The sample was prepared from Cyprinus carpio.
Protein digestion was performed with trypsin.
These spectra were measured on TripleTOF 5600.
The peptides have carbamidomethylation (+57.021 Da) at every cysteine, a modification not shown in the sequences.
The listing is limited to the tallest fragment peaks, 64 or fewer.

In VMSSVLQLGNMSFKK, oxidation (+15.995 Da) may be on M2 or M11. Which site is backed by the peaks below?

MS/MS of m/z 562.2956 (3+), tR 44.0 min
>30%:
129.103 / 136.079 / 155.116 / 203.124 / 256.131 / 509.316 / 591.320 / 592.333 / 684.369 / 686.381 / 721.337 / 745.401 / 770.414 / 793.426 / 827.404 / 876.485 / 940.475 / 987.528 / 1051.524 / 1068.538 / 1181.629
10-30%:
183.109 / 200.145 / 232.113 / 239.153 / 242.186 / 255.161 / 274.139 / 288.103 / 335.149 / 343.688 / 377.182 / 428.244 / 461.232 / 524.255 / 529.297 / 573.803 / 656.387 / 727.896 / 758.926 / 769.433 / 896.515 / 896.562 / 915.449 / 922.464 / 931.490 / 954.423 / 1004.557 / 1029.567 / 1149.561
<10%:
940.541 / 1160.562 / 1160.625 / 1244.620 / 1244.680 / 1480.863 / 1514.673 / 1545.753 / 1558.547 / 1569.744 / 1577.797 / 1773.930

Position of the modification: M11. Written out: VMSSVLQLGNM(ox)SFKK. Looking at y7 at 827.404, y8 at 940.475 and y10 at 1181.629, the match is with M11, not with M2.

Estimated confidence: 99%
Labelled peaks: 827.40 y7; 129.10 y1-H2O; 1181.63 y10; 940.48 y8; 256.13 int. SSV-H2O; 203.12 a2; 1051.52 y9-NH3; 1068.54 y9; 684.37 y12^2+; 509.32 y4; 591.32 y10^2+; 745.40 b7; 727.90 y13^2+; 255.16 y4^2+; 274.14 int. SSV; 377.18 y6-NH3^2+; 922.46 y8-H2O